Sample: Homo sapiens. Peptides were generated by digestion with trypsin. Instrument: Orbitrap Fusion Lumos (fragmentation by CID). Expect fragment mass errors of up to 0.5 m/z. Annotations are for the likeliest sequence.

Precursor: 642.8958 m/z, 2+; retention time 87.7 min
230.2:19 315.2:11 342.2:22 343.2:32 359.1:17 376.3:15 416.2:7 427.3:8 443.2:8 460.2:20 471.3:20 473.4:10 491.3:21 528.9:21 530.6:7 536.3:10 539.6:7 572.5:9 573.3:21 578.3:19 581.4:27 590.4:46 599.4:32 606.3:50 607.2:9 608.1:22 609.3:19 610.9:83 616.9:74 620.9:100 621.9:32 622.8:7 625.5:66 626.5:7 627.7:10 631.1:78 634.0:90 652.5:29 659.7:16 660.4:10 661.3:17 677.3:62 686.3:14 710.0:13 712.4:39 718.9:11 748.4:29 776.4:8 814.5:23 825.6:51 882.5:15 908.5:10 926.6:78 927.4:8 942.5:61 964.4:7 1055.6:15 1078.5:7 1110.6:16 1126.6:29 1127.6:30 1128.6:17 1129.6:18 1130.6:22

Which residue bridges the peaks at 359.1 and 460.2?
The gap amounts to 101.1; the matching residue is threonine (T) at residue mass 101.0.

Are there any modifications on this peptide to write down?
Reportable modification: yes; a TMT 6/10/11-plex tag on the N-terminus.

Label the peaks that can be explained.
y3 (359.1), y4 (460.2), y5 (573.3), y6 (686.3), y7 (814.5), y8 (942.5), b1 (343.2), b2 (471.3), b3 (599.4), b4 (712.4), b5 (825.6), b6 (926.6), b8 (1110.6), y3-NH3 (342.2), b6-H2O (908.5), a1 (315.2), y4-NH3 or a2 (443.2), parent-H2O²⁺ (634.0), b6+i (927.4)

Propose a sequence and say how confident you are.
[TMT6plex]-LQQLLTPSR
Confidence in the match: firm

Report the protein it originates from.
DENN domain-containing protein 4B (DENND4B, O75064), residues 1061 to 1069.

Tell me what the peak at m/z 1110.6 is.
That peak, m/z 1110.6, is b8: the first 8 residues (LQQLLTPS), charge 1+.

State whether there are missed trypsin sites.
Missed sites: 0.

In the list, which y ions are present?
y3, y4, y5, y6, y7 and y8.